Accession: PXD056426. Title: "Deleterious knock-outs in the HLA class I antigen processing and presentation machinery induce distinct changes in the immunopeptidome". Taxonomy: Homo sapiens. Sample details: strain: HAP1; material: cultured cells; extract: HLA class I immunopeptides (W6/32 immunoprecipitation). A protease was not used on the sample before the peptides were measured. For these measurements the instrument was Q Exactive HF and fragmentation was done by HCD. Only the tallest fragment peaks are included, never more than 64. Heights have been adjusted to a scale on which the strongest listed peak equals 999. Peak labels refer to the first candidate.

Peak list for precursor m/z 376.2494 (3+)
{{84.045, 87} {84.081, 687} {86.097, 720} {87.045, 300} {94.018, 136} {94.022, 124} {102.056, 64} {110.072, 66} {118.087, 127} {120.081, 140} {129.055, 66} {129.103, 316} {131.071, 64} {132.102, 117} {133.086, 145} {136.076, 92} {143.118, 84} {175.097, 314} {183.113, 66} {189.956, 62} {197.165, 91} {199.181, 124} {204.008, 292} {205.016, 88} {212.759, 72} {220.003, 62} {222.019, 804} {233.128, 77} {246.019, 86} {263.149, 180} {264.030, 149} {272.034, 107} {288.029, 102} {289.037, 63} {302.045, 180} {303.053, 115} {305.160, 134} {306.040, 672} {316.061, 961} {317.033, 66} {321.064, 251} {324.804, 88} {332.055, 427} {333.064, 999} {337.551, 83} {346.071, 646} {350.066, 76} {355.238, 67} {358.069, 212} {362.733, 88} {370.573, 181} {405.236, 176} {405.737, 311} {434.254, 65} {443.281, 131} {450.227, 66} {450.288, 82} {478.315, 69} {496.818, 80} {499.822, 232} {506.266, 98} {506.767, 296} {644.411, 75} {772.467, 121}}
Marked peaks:
84.05 E-H2O immonium
84.08 K-NH3 immonium
86.10 L/I immonium
102.06 E immonium
118.09 y1
370.57 p-NH3 3+
443.28 y7 2+
496.82 b8-NH3 2+
499.82 y8 2+
644.41 y5
772.47 y6
Proposed peptide: KLLQKRIEV
Confidence in the match: high, 90%
Matched intensity: 19%
Backbone bonds with an ion: 5 of 8
Organism: Homo sapiens
Precursor neutral mass: 1125.726 Da
Residues the ladder does not order: K5-E8